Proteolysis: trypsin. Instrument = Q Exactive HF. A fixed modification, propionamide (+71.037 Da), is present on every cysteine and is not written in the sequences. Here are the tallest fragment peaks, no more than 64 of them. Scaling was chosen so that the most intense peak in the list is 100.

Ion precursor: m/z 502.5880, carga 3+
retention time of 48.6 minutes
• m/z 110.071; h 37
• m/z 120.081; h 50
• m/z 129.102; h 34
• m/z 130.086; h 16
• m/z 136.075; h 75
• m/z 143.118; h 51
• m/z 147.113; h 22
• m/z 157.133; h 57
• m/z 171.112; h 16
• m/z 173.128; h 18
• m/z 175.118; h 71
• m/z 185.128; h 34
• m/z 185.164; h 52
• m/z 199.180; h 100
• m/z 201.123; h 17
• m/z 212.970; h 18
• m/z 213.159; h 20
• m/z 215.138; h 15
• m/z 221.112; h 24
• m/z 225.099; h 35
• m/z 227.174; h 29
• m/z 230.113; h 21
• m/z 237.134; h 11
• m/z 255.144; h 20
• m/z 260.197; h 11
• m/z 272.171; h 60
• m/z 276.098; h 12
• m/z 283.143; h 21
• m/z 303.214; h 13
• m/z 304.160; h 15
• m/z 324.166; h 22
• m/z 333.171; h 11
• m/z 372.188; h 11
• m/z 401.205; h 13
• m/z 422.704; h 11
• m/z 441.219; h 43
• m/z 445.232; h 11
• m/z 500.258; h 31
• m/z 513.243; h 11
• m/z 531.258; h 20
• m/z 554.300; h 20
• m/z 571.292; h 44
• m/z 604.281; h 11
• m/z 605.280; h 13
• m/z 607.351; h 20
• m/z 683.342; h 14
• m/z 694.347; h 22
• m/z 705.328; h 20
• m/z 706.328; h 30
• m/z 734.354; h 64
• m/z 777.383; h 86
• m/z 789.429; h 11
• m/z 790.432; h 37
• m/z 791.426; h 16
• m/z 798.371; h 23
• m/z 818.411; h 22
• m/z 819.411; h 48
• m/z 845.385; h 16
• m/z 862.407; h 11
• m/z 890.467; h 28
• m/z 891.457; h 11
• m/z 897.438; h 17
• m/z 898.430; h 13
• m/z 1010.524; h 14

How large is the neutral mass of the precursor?
1504.742 Da, found by subtracting 1.00728 from the m/z and multiplying the difference by 3.

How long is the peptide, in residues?
Length: 13 residues.

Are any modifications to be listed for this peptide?
None.

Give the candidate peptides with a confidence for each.
TQMGLIQYANNPR (99%)

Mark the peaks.
136.075 → Y immonium
175.118 → y1
230.113 → b2
255.144 → y2-NH3
272.171 → y2
500.258 → y4
513.243 → b5-H2O
531.258 → b5
571.292 → y5
694.347 → y12-NH3^2+
734.354 → y6
845.385 → y7-NH3
862.407 → y7

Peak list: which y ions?
y1, y2, y4, y5, y6 and y7.